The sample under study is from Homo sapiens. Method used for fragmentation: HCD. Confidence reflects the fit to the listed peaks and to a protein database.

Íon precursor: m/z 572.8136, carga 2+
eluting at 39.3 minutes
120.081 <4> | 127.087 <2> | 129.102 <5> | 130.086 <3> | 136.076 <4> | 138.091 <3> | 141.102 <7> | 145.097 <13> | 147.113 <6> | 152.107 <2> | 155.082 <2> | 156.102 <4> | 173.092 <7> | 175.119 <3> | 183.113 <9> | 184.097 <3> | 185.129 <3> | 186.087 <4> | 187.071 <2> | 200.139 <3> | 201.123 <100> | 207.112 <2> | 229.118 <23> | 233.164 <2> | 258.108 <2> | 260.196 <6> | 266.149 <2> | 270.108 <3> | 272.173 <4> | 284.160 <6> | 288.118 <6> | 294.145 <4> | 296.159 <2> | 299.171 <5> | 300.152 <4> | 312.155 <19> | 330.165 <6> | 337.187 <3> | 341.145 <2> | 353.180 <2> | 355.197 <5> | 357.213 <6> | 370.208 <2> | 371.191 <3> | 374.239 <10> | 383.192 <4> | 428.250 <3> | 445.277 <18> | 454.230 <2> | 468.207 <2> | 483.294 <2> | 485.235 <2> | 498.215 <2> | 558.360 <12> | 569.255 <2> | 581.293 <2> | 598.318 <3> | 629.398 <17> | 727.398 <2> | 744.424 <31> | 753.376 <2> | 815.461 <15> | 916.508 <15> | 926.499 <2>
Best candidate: DLTADALANLK
Probability: 0.99
Protein: Serine--tRNA ligase, cytoplasmic (SARS1, P49591) | Protein positions: 89-99 | Observed mass: 1143.613 Da | Residues whose order the peaks leave open: D1-L2
Fragment assignments:
120.081 <4> (?) | 127.087 <2> (?) | 129.102 <5> (y1-H2O) | 130.086 <3> (y1-NH3) | 136.076 <4> (?) | 138.091 <3> (?) | 141.102 <7> (?) | 145.097 <13> (int. TA-CO) | 147.113 <6> (y1) | 152.107 <2> (?) | 155.082 <2> (int. TA-H2O) | 156.102 <4> (?) | 173.092 <7> (int. TA) | 175.119 <3> (?) | 183.113 <9> (?) | 184.097 <3> (?) | 185.129 <3> (int. AL) | 186.087 <4> (int. AN) | 187.071 <2> (int. AD) | 200.139 <3> (?) | 201.123 <100> (a2) | 207.112 <2> (?) | 229.118 <23> (b2) | 233.164 <2> (?) | 258.108 <2> (int. ADA) | 260.196 <6> (y2) | 266.149 <2> (?) | 270.108 <3> (int. TAD-H2O) | 272.173 <4> (?) | 284.160 <6> (?) | 288.118 <6> (int. TAD) | 294.145 <4> (?) | 296.159 <2> (?) | 299.171 <5> (int. LAN) | 300.152 <4> (int. DAL) | 312.155 <19> (b3-H2O) | 330.165 <6> (b3) | 337.187 <3> (?) | 341.145 <2> (?) | 353.180 <2> (?) | 355.197 <5> (?) | 357.213 <6> (y3-NH3) | 370.208 <2> (int. ALAN) | 371.191 <3> (int. ADAL) | 374.239 <10> (y3) | 383.192 <4> (b4-H2O) | 428.250 <3> (y4-NH3) | 445.277 <18> (y4) | 454.230 <2> (?) | 468.207 <2> (?) | 483.294 <2> (?) | 485.235 <2> (?) | 498.215 <2> (b5-H2O) | 558.360 <12> (y5) | 569.255 <2> (b6-H2O) | 581.293 <2> (?) | 598.318 <3> (?) | 629.398 <17> (y6) | 727.398 <2> (y7-NH3) | 744.424 <31> (y7) | 753.376 <2> (b8-H2O) | 815.461 <15> (y8) | 916.508 <15> (y9) | 926.499 <2> (?)